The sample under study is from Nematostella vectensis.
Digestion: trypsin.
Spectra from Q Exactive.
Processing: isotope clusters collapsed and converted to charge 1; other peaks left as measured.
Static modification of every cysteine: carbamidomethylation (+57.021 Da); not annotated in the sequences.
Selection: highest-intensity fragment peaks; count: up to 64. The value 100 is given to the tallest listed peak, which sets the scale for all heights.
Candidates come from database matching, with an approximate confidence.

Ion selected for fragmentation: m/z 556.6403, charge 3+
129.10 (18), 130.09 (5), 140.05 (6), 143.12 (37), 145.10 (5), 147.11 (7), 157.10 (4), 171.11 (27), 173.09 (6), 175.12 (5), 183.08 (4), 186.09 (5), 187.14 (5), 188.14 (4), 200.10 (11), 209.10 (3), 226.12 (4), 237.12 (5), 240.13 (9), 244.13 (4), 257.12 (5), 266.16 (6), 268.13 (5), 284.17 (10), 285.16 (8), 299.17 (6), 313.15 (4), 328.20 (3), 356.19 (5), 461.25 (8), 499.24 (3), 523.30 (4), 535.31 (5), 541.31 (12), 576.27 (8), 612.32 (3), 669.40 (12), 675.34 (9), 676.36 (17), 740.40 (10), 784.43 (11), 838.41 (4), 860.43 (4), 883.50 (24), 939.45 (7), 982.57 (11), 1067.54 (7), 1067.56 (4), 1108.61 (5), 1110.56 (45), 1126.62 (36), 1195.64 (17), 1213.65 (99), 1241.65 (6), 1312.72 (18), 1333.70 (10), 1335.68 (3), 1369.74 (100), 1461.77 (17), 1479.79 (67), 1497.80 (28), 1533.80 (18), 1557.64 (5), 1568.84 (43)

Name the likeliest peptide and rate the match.
#1 VAQGVSGSVVDKGSIHK (prob. 99%)

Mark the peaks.
147.11: y1; 284.17: y2; 541.31: y5; 669.40: y6; 784.43: y7; 883.50: y8; 982.57: y9; 535.31: y10 2+; 1126.62: y11; 1213.65: y12; 1312.72: y13; 1369.74: y14; 1497.80: y15; 1568.84: y16; 171.11: b2; 299.17: b3; 356.19: b4; 129.10: y1-H2O; 130.09: y1-NH3; 266.16: y2-H2O; 523.30: y5-H2O; 1108.61: y11-H2O; 1195.64: y12-H2O; 1479.79: y15-H2O; 740.40: y15-H2O 2+; 143.12: a2; 328.20: a4; 157.10: internal-GV; 186.09: internal-QG; 200.10: internal-AQ; 244.13: internal-DK; 257.12: internal-AQG; 285.16: internal-QGV

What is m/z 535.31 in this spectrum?
That peak, m/z 535.31, is y10 2+: the last 10 residues (SVVDKGSIHK), charge 2+.

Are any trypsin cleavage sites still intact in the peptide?
1 (after K12).